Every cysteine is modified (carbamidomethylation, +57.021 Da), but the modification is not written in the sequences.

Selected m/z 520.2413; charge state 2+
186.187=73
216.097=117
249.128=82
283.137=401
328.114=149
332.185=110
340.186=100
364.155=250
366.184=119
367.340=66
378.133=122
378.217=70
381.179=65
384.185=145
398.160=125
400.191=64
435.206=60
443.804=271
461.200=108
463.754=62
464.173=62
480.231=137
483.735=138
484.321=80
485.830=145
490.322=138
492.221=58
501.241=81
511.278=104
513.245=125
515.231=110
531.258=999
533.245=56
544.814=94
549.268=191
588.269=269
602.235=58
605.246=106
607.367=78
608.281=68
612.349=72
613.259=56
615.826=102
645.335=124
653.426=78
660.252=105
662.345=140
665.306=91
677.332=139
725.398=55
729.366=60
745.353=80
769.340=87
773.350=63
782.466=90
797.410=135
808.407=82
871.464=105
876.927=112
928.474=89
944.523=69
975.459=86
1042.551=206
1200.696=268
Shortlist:
1. DDFLPANTF | 0.98
PTMs: none
Precursor error: +2.1 ppm
Share of listed intensity explained: 26%
Backbone bonds with an ion: 5 of 8
Taxon: Flavobacterium johnsoniae
Explained peaks:
- y3, 381.179
- y5, 549.268
- b3, 378.133
- b5, 588.269
- b7, 773.350
- y2-H2O, 249.128
- y3-NH3, 364.155
- y5-H2O, 531.258
- a7, 745.353

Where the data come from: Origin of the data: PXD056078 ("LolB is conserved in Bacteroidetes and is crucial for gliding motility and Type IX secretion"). This sample is of Flavobacterium johnsoniae origin. The protease here was trypsin. The mass spectrometer was timsTOF Pro.